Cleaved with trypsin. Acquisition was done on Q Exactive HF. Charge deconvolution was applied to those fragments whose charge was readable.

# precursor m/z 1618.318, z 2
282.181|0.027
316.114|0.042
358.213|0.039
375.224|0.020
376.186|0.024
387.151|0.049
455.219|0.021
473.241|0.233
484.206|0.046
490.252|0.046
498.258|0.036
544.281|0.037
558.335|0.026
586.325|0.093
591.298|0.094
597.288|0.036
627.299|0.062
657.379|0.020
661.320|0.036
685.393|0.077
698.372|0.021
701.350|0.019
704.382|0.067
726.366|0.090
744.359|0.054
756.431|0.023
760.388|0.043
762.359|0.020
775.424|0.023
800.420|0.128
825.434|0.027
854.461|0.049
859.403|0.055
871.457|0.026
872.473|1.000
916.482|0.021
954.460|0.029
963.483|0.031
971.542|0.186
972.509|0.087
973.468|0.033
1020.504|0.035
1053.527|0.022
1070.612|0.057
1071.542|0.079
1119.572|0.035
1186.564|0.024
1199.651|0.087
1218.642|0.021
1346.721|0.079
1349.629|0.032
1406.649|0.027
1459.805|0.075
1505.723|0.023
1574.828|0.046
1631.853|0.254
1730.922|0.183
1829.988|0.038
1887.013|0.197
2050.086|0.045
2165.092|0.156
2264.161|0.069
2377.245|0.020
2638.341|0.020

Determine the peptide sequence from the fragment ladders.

Precursor m/z 1618.318, charge 2+, neutral mass 3234.621 Da.

y series | from C-terminus | start H2O + H+ (19.018):
y(n) 375.224: +356.206 = unidentified residues
y(n) 490.252: +115.028 = D
y(n) 591.298: +101.046 = T
y(n) 704.382: +113.084 = L/I
y(n) 775.424: +71.042 = A
y(n) 872.473: +97.049 = P
y(n) 971.542: +99.069 = V
y(n) 1070.612: +99.070 = V
y(n) 1199.651: +129.039 = E
y(n) 1346.721: +147.070 = F
y(n) 1459.805: +113.084 = L/I
y(n) 1574.828: +115.023 = D
y(n) 1631.853: +57.025 = G
y(n) 1730.922: +99.069 = V
y(n) 1829.988: +99.066 = V
y(n) 1887.013: +57.025 = G
y(n) 2050.086: +163.073 = Y
Difference between MH+ and the last y ion: 1185.54 = unidentified residues

b series, read from the N-terminus, starting from a proton (1.007):
b(n) 316.114: +315.107 = perhaps E + W (order unknown)
b(n) 387.151: +71.037 = A
b(n) 484.206: +97.055 = P
b(n) 597.288: +113.082 = L/I
b(n) 744.359: +147.071 = F
b(n) 1071.542: +327.183 = unidentified residues
b(n) 1186.564: +115.022 = D
b(n) 1349.629: +163.065 = Y
b(n) 1406.649: +57.020 = G
b(n) 1505.723: +99.074 = V

Together the steps give <gap 315.107>APLF<gap 327.183>DYGVVGDLFEVVPALTD<gap 356.206>, with each open stretch written as its mass. I and L are not distinguished.

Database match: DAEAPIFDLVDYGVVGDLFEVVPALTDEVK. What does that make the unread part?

315.107 Da is DAE, whose residues add up to 315.107.
327.183 Da is DLV, whose residues add up to 327.179.
356.206 Da is EVK, whose residues add up to 356.206.
Whole peptide: calculated 3234.622 Da, measured 3234.621.

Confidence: secure
Assigned peaks: 282.18 -> internal API, 316.11 -> b_3, 358.21 -> internal PIF, 375.22 -> y_3, 376.19 -> internal IFD, 387.15 -> b_4, 473.24 -> internal PIFD, 484.21 -> b_5, 490.25 -> y_4, 498.26 -> internal PALTD, 586.33 -> internal PIFDL, 591.30 -> y_5, 597.29 -> b_6, 627.30 -> internal PALTDE, 685.39 -> internal PIFDLV, 704.38 -> y_6, 744.36 -> b_7, 775.42 -> y_7, 854.46 -> y_8-H2O, 872.47 -> y_8, 954.46 -> b_9-H2O, 971.54 -> y_9, 1053.53 -> b_10-H2O, 1070.61 -> y_10, 1071.54 -> b_10, 1186.56 -> b_11, 1199.65 -> y_11, 1346.72 -> y_12, 1349.63 -> b_12, 1406.65 -> b_13, 1459.81 -> y_13, 1505.72 -> b_14, 1574.83 -> y_14, 1631.85 -> y_15, 1730.92 -> y_16, 1829.99 -> y_17, 1887.01 -> y_18, 2050.09 -> y_19, 2165.09 -> y_20, 2264.16 -> y_21, 2377.25 -> y_22